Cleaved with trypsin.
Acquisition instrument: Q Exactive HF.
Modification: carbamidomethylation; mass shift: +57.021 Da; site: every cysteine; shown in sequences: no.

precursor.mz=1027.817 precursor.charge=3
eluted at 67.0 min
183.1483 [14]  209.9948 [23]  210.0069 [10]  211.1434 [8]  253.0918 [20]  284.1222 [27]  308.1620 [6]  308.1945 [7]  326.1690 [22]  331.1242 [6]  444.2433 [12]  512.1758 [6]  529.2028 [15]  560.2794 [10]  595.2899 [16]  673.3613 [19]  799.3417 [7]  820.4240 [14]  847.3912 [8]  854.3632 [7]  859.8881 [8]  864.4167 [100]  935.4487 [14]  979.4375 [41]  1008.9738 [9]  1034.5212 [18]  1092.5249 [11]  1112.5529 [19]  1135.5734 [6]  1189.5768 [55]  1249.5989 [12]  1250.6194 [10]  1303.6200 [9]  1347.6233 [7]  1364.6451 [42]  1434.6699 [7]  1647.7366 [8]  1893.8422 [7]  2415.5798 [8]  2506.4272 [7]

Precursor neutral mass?
Take the m/z, subtract 1.00728, multiply what remains by 3, and you get 3080.429 Da.

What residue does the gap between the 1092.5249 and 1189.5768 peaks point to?
Gap 97.0519: proline (P), residue mass 97.0528.

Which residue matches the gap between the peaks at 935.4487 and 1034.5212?
The spacing of 99.0725 matches valine (V), whose residue mass is 99.0684.

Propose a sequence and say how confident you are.
HDPPLLFDVTNDPGEMNPIDPSNQQYK (0.99)

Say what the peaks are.
183.1483 int PL-CO | 211.1434 int PL | 253.0918 b2 | 284.1222 int PGE | 308.1945 int PPL | 326.1690 int PID | 331.1242 int TND | 529.2028 int PGEMN | 560.2794 b5 | 595.2899 y10^2 | 673.3613 b6 | 820.4240 b7 | 847.3912 y7-NH3 | 864.4167 y7 | 935.4487 b8 | 979.4375 y8 | 1034.5212 b9 | 1092.5249 y9 | 1135.5734 b10 | 1189.5768 y10 | 1249.5989 b11 | 1303.6200 y11 | 1347.6233 b12-NH3 | 1364.6451 b12 | 1434.6699 y12 | 1647.7366 b15

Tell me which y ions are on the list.
y7, y8, y9, y10, y11 and y12.